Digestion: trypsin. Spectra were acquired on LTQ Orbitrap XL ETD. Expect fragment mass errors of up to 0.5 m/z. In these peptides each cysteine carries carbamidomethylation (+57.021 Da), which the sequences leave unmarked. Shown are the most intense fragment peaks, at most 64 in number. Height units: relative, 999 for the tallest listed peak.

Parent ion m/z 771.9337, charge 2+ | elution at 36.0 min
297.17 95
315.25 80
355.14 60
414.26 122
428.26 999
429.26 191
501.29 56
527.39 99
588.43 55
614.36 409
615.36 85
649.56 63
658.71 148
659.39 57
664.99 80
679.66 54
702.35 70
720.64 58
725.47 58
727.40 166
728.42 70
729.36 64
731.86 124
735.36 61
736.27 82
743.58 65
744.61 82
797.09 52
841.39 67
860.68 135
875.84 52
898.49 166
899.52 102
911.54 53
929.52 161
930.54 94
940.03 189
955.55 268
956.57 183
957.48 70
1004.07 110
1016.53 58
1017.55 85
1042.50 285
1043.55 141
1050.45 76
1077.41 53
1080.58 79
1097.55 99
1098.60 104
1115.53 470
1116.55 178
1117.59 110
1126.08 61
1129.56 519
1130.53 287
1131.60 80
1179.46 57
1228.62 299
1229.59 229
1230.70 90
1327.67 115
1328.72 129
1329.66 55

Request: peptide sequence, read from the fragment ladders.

The precursor is at m/z 771.9337, its charge is 2+, and its neutral mass is 1541.853 Da.

y ions: C-terminus first, starting mass water plus a proton (19.018):
y 428.26: +409.24 = a gap (residues unknown)
y 527.39: +99.13 = V
y 614.36: +86.97 = S
y 727.40: +113.04 = L/I
y 841.39: +113.99 = N
y 898.49: +57.10 = G
y 955.55: +57.06 = G
y 1042.50: +86.95 = S
y 1129.56: +87.06 = S
y 1228.62: +99.06 = V
y 1327.67: +99.05 = V
Going from the last y ion to the whole peptide (MH+): 215.19 = a gap (could be K/Q + S, or N + T, in either order)

For the b series, read from the N-terminus and start from a proton (1.007):
b 315.25: +314.24 = a gap (could be K/Q + W, in either order)
b 414.26: +99.01 = V
b 501.29: +87.03 = S
b 588.43: +87.14 = S
b 702.35: +113.92 = possibly N, or G + G
b 929.52: +227.17 = a gap (could be A + R, or K/Q + V, or L/I + N, in either order)
b 1016.53: +87.01 = S
b 1115.53: +99.00 = V
From the last b ion to the whole peptide (MH+ - H2O): 409.32 = a gap (residues unknown)

Result: [215.19 Da]VVSSGGNLSV[409.24 Da], incomplete where a mass is shown. L stands for leucine or isoleucine, which have the same mass.

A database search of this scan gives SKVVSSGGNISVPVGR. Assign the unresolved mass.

215.19 = SK (calculated 215.127)
409.24 = PVGR (calculated 409.244)
The peptide's calculated mass is 1541.853 Da.

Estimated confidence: secure, 99%
Fragment annotation: 428.26 [y4+] | 1129.56 [y12+] | 1115.53 [b12+] | 614.36 [y6+] | 1228.62 [y13+] | 1130.53 [y12+ isotope] | 1042.50 [y11+] | 955.55 [y10+] | 1229.59 [y13+ isotope] | 429.26 [y4+ isotope] | 956.57 [y10+ isotope] | 1116.55 [b12+ isotope] | 727.40 [y7+] | 898.49 [y9+] | 929.52 [b10+] | 1043.55 [y11+ isotope] | 414.26 [b4+] | 1327.67 [y14+] | 1098.60 [b12-NH3+] | 899.52 [y9+ isotope] | 1097.55 [b12-H2O+] | 527.39 [y5+] | 297.17 [b3-H2O+] | 930.54 [b10+ isotope] | 615.36 [y6+ isotope] | 315.25 [b3+] | 702.35 [b8+] | 841.39 [y8+] | 1016.53 [b11+] | 501.29 [b5+] | 588.43 [b6+] | 911.54 [b10-H2O+]